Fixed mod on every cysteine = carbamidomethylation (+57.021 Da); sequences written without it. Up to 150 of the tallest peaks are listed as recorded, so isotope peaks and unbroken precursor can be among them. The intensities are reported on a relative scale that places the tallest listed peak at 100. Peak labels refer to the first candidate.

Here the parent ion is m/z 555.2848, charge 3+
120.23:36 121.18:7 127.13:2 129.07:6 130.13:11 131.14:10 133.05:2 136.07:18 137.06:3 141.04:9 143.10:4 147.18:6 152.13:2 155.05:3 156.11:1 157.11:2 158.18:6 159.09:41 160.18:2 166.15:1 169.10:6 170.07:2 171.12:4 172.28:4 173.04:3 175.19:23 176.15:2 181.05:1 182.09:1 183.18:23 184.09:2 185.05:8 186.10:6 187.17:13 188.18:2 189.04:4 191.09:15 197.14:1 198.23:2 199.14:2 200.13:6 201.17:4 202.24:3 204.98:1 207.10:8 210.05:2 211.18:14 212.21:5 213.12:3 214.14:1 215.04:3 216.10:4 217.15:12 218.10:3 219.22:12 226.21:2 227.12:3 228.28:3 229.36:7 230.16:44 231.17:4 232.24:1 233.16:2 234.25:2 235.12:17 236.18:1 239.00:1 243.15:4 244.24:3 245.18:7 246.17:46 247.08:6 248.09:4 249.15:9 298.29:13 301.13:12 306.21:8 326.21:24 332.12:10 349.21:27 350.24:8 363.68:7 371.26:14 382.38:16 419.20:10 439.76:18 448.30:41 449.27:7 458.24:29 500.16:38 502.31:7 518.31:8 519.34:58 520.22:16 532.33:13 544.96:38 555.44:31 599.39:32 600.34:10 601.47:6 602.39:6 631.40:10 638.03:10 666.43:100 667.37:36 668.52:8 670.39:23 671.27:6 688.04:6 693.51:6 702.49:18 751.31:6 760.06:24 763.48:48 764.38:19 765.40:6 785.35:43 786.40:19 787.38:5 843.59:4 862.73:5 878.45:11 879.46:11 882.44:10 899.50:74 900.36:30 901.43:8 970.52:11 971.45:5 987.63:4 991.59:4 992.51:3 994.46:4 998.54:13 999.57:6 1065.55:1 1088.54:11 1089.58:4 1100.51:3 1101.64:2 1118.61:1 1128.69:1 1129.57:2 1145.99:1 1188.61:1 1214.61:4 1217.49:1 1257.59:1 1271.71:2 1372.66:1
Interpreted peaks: y6 (666.43); b8 (899.50); y5 (519.34); b7 (785.35); y4 (448.30); b9 2+ or b4 (500.16); imm(F) (120.23); y6 iso1 (667.37); b5 (599.39); b8 iso1 (900.36); y3 (349.21); b6 (670.39); y1 (175.19); b7 iso1 (786.40); y5 iso1 (520.22); b3 (371.26); b9 (998.54); y8 (879.46); b5 iso1 (600.34); y3-NH3 (332.12); b8-NH3 (882.44); y3 iso1 (350.24); y4 iso1 (449.27); y5-NH3 (502.31); y2-NH3 (245.18); b9 iso1 (999.57); y1-NH3 (158.18); b6 iso1 (671.27); y9 (994.46); y10 (1065.55)
First choice: RVDEVADNVFAVSSR
Posterior probability: 0.99
Chemical formula: C70H114N22O25 | Theoretical neutral mass: 1662.8325 Da | Error: +0.0 ppm | Matched intensity: 42% | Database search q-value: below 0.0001 | Observed mass: 1662.833 Da

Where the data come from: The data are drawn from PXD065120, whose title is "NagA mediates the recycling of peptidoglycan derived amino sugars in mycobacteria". Organism: Mycolicibacterium smegmatis. Conditions of this sample: material: whole cells; medium: Middlebrook 7H9; time: mid-exponential phase (OD600 0.8); genotype: wild type. Protease: trypsin. The instrument was Orbitrap Fusion. The fragment scans are low resolution (about ±0.5 m/z).